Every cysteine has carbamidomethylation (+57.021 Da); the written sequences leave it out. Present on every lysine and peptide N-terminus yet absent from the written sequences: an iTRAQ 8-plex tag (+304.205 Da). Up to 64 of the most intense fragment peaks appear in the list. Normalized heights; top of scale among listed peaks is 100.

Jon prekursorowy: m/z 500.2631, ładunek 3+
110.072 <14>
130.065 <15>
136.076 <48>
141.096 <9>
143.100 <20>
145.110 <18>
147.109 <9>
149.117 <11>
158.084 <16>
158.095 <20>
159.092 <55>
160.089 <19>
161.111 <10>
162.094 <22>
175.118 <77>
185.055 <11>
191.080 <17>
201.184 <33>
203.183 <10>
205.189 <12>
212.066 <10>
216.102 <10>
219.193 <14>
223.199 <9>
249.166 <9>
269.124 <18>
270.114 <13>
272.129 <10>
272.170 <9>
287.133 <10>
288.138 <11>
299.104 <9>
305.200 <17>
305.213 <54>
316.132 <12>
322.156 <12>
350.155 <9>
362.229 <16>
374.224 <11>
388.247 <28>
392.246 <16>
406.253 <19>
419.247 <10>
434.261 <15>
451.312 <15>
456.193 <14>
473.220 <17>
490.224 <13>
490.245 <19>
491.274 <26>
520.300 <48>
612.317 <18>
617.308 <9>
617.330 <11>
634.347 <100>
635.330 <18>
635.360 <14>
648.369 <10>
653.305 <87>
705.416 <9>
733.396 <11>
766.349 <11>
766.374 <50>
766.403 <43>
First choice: TNNVIYWER (confidence 90%)
Modified residues: only the fixed ones
Calculated monoisotopic mass: 1497.7883 Da
Mass error: -13.9 ppm
Matched intensity: 47%
Bonds covered: 7 of 8
Observed mass: 1497.767 Da
Residues whose order the peaks leave open: W7-E8
Explained peaks:
y(1) 175.118
y(3) 490.245
y(4) 653.305
y(5) 766.374
b(1) 406.253
b(2) 520.300
b(3) 634.347
b(4) 733.396
y(1)-NH3 158.095
y(2)-NH3 287.133
y(3)-NH3 473.220
b(3)-NH3 617.330
a(4) 705.416
imm. Y 136.076
imm. W 159.092
whole tag 305.213

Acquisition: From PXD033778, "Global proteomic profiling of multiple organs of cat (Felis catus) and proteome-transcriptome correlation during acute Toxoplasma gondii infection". The sample under study is from Felis catus. The enzyme used for digestion was trypsin. Analysis was carried out on TripleTOF 5600.